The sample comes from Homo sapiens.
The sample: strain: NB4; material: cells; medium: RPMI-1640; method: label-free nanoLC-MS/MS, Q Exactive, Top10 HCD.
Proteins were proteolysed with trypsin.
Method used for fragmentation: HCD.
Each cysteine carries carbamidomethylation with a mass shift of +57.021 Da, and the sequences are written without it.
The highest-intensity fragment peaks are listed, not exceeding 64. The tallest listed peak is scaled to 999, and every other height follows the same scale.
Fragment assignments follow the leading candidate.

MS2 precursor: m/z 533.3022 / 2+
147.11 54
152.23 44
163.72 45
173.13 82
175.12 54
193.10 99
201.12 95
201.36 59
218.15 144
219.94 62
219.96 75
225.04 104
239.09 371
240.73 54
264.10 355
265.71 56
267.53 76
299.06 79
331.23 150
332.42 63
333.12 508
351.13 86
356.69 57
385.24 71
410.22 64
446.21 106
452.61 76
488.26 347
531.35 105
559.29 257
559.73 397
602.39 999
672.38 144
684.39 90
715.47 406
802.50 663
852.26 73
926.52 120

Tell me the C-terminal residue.
Lysine, K.

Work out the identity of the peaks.
y1 +K	147.11
y2 +A	218.15
y3 +L	331.23
y5 +SL	531.35
y6 +A	602.39
y7 +L	715.47
y8 +S	802.50
b2 +(carb)-GY	264.10
b3 +S	351.13
y2-17	201.12
b3-18	333.12
b4-18	446.21
internal-LASL	385.24

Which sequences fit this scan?
(carb)-GYSLASLLAK (99%)

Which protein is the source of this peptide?
Dual E2 ubiquitin-conjugating enzyme/E3 ubiquitin-protein ligase BIRC6 (BIRC6, Q9NR09), residues 1256 to 1265.

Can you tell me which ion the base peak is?
The peak at m/z 602.39 is assigned to y6, which represents the last 6 residues (ASLLAK), charge 1+.

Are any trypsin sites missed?
No.